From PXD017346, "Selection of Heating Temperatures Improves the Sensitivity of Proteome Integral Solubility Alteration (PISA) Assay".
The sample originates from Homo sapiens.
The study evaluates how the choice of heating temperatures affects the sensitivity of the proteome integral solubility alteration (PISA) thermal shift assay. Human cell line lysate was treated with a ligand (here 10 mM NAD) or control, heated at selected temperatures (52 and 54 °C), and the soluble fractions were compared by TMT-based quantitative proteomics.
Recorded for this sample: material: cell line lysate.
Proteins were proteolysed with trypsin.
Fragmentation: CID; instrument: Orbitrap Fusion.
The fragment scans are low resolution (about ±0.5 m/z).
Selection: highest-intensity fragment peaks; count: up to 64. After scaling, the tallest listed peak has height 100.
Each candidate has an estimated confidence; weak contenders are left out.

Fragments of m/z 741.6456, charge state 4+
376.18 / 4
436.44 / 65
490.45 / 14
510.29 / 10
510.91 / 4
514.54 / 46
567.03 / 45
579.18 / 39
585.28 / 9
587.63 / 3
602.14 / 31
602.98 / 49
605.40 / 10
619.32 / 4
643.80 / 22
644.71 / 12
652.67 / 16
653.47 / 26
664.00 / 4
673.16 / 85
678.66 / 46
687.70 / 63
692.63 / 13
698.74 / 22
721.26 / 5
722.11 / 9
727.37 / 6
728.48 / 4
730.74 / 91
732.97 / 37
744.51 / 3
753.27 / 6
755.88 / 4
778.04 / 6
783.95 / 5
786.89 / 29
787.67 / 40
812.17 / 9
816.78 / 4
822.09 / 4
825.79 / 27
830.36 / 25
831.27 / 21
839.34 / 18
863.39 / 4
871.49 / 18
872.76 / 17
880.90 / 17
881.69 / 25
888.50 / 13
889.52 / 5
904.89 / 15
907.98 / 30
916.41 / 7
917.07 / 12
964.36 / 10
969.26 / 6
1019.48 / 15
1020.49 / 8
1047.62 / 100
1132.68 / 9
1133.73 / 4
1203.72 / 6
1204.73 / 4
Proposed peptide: (+229.16)-EIISSEMLATSIDGMERPGNLNK(+229.16), probability 0.99
Mods: a TMT 6/10/11-plex tag on the N-terminus and a TMT 6/10/11-plex tag on K23; Chemical formula: C120[13C]8H217N31[15N]2O42S2; Mass error: +0.8 ppm; Matched intensity: 45%; Backbone bonds with an ion: 14 of 22; Residues the ladder does not order: E1-I3, S4-E6, T10-S11, P18-L21
Fragment assignments: y11^2 730.74; y10^2 673.16; y6^2 436.44; b11-H2O^2 687.70; y7^2 514.54; y8^2 579.18; y12^2 786.89; y6 871.49; b14^2 839.34; y14^2 880.90; b7 1019.48; b15^2 904.89; y2 490.45; b6 888.50; b3 585.28; b8 1132.68; b7 13C 1020.49; y15^2 916.41; y12-H2O^2 778.04; b9 1203.72; b16^2 969.26; b6 13C 889.52; b8 13C 1133.73; y1 376.18; b9 13C 1204.73